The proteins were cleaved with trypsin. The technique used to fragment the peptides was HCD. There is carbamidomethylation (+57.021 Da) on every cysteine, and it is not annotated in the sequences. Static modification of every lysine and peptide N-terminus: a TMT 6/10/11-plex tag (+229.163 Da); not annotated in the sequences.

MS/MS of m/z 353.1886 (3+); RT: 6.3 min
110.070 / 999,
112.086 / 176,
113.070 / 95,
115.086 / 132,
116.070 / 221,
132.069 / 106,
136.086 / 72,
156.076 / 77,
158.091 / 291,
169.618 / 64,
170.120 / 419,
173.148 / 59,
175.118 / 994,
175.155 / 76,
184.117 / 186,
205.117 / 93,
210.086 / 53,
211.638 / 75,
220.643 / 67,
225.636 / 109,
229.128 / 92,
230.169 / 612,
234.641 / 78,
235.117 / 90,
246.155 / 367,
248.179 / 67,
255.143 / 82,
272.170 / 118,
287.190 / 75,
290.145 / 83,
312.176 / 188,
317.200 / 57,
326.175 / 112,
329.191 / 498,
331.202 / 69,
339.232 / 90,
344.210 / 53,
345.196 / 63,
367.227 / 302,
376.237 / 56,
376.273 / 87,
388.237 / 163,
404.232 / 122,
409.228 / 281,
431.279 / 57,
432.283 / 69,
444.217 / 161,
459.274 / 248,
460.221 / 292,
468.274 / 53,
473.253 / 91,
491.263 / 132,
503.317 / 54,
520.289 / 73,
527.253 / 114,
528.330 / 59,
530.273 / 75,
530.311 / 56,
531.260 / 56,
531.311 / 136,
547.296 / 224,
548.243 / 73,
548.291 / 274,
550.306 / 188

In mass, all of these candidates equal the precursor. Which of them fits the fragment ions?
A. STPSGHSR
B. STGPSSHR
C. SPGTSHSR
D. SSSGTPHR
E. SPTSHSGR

Answer: D (SSSGTPHR). Match counts for b and y ions: 2 for A, 3 for B, 2 for C, 7 for D and 2 for E.

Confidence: 99%
Annotation: 175.118 -> y1 | 312.176 -> y2 | 409.228 -> y3 | 205.117 -> y3++ | 317.200 -> b1 | 404.232 -> b2 | 491.263 -> b3 | 158.091 -> y1-NH3 | 473.253 -> b3-H2O | 530.273 -> b4-H2O | 376.237 -> a2 | 110.070 -> H immonium | 112.086 -> R-NH3 immonium | 230.169 -> tag ion